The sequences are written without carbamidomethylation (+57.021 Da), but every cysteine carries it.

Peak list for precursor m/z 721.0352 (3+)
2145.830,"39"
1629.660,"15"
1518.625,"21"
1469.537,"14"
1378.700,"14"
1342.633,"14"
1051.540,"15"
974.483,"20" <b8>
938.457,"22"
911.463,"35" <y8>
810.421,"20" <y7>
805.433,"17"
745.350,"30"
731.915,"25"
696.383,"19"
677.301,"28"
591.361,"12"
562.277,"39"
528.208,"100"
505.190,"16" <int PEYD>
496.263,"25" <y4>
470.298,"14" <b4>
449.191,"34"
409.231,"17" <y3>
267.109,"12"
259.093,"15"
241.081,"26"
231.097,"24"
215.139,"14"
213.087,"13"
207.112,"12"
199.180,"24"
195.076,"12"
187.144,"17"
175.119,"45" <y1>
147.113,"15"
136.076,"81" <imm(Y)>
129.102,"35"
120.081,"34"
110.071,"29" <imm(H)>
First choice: KVEIPEYDYITNSISPHR [0.90]
Mods: none
Calculated mass: 2160.0851 Da
Precursor mass error: -0.6 ppm
Share of listed intensity explained: 30%
Bond coverage: 7 of 17
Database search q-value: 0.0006
Precursor neutral mass: 2160.084 Da
Order not shown by the fragments: K1-I4, P5-D8, Y9-I10, N12-I14, P16-H17

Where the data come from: Species listed for the study: Spodoptera frugiperda and Trichoplusia ni. Conditions of this sample: strain: Sf21; material: cells; extract: tryptic peptides, high pH reversed-phase prefractionated; method: MaxQuant Andromeda peak list, HCD FTMS. The peptides result from digestion with trypsin. The peak lists were processed by MaxQuant, which moves fragments of known charge to their 1+ m/z.